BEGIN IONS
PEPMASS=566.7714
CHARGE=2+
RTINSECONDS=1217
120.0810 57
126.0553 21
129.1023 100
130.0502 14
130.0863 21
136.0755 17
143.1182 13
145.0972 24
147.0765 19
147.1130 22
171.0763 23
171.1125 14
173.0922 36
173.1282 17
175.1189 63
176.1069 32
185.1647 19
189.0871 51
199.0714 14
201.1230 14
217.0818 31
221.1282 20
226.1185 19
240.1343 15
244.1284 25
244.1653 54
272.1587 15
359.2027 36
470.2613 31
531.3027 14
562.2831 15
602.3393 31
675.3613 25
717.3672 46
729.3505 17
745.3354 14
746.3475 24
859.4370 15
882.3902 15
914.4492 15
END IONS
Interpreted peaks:
175.1189,y(1)
531.3027,y(4)
602.3393,y(5)
717.3672,y(6)
Suggested sequence: DGDKDAWAVR (0.80)
Observed mass: 1131.528 Da

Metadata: Sample source (organism): Mus musculus. Sample conditions: material: kidney mitochondrial membranes; genotype: Ndufs4 knockout (-/-); health: Leigh syndrome model; time: age 4-5 weeks. Proteolysis was carried out with trypsin. The instrument was Q Exactive HF, and the fragmentation method was HCD.